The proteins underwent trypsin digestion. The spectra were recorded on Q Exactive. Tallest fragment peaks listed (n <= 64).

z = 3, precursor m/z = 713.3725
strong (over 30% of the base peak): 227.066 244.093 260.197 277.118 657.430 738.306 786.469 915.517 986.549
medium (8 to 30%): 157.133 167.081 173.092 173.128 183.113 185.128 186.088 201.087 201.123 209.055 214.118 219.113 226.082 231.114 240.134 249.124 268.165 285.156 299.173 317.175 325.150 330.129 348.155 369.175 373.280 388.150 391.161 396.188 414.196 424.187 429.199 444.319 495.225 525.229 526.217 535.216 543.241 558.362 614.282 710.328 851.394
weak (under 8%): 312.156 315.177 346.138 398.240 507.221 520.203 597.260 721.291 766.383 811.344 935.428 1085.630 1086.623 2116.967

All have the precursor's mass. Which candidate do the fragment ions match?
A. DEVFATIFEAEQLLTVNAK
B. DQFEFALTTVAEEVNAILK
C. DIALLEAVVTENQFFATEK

DQFEFALTTVAEEVNAILK, choice B.

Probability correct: 99%
Marked peaks: 157.133 is AL-28 internal | 173.092 is AE-28 internal | 173.128 is TV-28 internal | 183.113 is TV-18 internal | 185.128 is AL internal | 186.088 is NA internal | 201.087 is AE internal | 201.123 is TV internal | 214.118 is VN internal | 219.113 is FA internal | 226.082 is b2-18 | 227.066 is b2-17 | 244.093 is b2 | 249.124 is FE-28 internal | 260.197 is y2 | 277.118 is FE internal | 285.156 is VNA internal | 299.173 is NAI internal | 330.129 is AEE internal | 348.155 is EFA internal | 373.280 is y3 | 391.161 is b3 | 398.240 is VNAI internal | 414.196 is EVNA internal | 424.187 is FEF internal | 429.199 is VAEE internal | 444.319 is y4 | 495.225 is FEFA internal | 520.203 is b4 | 558.362 is y5 | 657.430 is y6 | 721.291 is b6-17 | 738.306 is b6 | 786.469 is y7 | 851.394 is b7 | 915.517 is y8 | 986.549 is y9 | 1085.630 is y10